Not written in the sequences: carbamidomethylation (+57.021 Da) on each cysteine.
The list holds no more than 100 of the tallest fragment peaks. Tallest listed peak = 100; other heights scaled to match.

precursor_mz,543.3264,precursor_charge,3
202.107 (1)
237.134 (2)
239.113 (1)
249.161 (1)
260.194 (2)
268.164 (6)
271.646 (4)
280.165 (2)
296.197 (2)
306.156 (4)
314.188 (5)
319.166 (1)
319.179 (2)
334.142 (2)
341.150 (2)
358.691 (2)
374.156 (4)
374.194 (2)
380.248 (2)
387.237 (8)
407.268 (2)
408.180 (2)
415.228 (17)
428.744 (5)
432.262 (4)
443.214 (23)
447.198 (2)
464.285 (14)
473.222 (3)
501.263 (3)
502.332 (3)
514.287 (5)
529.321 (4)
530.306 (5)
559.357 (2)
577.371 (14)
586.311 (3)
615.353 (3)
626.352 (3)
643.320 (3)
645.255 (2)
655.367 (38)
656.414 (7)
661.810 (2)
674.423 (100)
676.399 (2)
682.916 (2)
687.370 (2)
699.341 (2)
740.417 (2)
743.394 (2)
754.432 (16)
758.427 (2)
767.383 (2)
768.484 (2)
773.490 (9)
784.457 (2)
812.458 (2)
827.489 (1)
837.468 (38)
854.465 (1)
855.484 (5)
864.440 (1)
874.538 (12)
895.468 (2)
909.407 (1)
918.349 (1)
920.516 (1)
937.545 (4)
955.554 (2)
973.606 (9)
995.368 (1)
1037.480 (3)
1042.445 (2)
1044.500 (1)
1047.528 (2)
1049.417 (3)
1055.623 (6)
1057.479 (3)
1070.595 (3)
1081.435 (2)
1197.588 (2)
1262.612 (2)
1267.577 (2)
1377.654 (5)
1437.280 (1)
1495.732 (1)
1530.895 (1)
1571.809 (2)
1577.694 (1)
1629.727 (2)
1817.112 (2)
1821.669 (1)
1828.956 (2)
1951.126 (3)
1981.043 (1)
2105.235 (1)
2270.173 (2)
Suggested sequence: PAHHVIVTVPLGFLK, 99%
PTMs: none | Share of listed intensity explained: 60% | Cleavages seen: 11 of 14 | Protein match: Peroxisomal N(1)-acetyl-spermine/spermidine oxidase (Paox, Q8C0L6) | Species: Mus musculus | Measured neutral mass: 1626.957 Da | Termini: one end was not made by the enzyme
Fragment assignments:
674.423 y(6)+
837.468 b(8)-H2O+
655.367 b(6)+
443.214 b(4)+
754.432 b(7)+
464.285 y(4)+
577.371 y(5)+
874.538 y(8)+
773.490 y(7)+
973.606 y(9)+
268.164 internal PLG
855.484 b(8)+
306.156 b(3)+
271.646 b(5)++
260.194 y(2)+
407.268 y(3)+
319.179 b(6)-H2O++
374.194 internal HHV
237.134 internal HV
827.489 a(8)+

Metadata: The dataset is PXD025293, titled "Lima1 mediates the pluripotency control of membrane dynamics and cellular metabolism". Taxon: Mus musculus. Sample conditions: treatment: proximity-dependent biotinylation of Lima1 interactors; extract: anti-biotin antibody enrichment of biotinylated peptides. enzyme=trypsin. The mass spectrometer was timsTOF Pro. The peak lists were processed by MaxQuant, which moves fragments of known charge to their 1+ m/z.